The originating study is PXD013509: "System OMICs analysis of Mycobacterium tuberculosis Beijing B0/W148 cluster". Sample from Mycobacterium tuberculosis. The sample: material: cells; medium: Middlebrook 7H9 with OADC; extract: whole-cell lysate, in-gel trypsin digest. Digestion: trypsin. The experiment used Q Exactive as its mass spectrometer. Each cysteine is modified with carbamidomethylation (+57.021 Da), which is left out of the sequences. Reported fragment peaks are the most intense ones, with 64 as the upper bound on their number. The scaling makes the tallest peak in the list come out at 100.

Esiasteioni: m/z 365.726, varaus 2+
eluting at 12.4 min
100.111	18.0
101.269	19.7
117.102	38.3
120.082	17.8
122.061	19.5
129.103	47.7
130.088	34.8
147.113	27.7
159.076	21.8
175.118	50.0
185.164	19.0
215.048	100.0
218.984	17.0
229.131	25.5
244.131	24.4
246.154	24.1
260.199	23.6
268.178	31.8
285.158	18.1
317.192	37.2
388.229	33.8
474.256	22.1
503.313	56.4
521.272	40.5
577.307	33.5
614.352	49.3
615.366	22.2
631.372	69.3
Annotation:
m/z 147.11: y1
m/z 260.20: y2
m/z 503.31: y5
m/z 631.37: y6
m/z 129.10: y1-H2O
m/z 130.09: y1-NH3
m/z 614.35: y6-NH3
m/z 244.13: int(AAT)
Proposed sequence: VQAATIK
Confidence in the match: fairly confident
Could also be: none in contention
Modified residues: none
Formula: C32H59N9O10
Calculated monoisotopic mass: 729.4385 Da
Explained intensity: 35%
From protein: Long-chain-fatty-acid--AMP ligase FadD28 (fadD28, P9WQ59)
Protein positions: 303-309
Protein's organism: Mycobacterium tuberculosis
Measured neutral mass: 729.437 Da
Stretches of unproven order: A3-T5